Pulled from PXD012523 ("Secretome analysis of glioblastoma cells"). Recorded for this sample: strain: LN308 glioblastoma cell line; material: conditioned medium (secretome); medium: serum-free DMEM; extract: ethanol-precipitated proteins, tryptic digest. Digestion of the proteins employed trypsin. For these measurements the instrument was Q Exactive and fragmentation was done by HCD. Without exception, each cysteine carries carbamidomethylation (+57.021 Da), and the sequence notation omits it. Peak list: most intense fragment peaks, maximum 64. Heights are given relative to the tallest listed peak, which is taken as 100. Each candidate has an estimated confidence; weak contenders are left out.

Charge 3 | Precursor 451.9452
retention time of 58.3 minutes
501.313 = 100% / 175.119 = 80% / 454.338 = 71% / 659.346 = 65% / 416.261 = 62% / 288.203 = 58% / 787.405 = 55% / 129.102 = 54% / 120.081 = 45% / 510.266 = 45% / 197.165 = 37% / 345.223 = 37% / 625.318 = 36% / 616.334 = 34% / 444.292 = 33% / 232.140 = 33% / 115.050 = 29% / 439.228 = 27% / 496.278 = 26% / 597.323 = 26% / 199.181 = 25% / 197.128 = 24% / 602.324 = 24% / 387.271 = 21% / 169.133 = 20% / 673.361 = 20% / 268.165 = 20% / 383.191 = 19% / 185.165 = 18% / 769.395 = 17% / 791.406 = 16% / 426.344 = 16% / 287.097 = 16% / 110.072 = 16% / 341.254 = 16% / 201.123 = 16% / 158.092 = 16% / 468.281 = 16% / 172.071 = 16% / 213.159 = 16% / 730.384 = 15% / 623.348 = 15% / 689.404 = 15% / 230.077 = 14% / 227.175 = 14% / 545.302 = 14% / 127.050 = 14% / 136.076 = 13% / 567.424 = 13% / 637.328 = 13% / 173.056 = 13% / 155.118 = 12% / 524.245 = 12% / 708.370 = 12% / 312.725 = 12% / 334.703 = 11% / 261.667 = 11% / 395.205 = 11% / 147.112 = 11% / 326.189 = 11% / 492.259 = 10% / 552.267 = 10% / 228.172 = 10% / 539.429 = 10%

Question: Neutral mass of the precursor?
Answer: 1352.814 Da, i.e. (m/z − 1.00728) × 3.

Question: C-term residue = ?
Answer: Arginine, R.

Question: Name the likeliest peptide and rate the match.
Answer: KVLIIGGGDGGVLR (very high)

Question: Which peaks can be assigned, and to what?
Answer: y5 at 501.313 | y1 at 175.119 | b4 at 454.338 | y2 at 288.203 | y9 at 787.405 | y4 at 444.292 | y3 at 387.271 | y7 at 673.361 | y9-H2O at 769.395 | a4 at 426.344 | internal GGGD at 287.097 | b3 at 341.254 | y1-NH3 at 158.092 | internal GGG at 172.071 | y8 at 730.384 | internal GGD at 230.077 | b5 at 567.424 | b6++ at 312.725 | b2 at 228.172 | a5 at 539.429